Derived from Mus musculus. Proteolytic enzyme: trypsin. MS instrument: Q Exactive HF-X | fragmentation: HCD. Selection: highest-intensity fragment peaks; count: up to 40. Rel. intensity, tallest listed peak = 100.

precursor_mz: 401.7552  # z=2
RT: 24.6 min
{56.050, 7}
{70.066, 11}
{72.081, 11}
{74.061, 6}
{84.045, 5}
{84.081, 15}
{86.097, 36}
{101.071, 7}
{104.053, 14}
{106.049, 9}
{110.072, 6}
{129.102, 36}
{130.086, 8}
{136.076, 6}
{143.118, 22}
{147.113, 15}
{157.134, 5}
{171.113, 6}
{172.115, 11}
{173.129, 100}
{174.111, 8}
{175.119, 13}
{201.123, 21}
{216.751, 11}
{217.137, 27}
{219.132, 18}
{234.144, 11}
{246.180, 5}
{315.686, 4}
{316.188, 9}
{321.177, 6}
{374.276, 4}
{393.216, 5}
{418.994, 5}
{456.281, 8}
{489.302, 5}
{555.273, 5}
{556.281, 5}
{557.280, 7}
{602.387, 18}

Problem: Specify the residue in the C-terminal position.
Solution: K, that is, lysine.

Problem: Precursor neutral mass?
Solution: Mass (neutral) 801.496 Da, computed as (m/z − 1.00728) × 2.

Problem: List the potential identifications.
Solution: TVLDKVK (0.99)

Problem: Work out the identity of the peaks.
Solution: 173.129 -> a_2; 86.097 -> immonium L/I; 129.102 -> y_1-H2O; 201.123 -> b_2; 602.387 -> y_5; 84.081 -> immonium K-NH3; 147.113 -> y_1; 72.081 -> immonium V; 130.086 -> y_1-NH3; 456.281 -> int VLDK; 74.061 -> a_1; 246.180 -> y_2; 489.302 -> y_4; 374.276 -> y_3

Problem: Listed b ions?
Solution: b2.

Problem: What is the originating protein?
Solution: Pyrroline-5-carboxylate reductase 1, mitochondrial (Pycr1, Q922W5), residues 285 to 291.

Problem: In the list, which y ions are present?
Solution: y1, y2, y3, y4 and y5.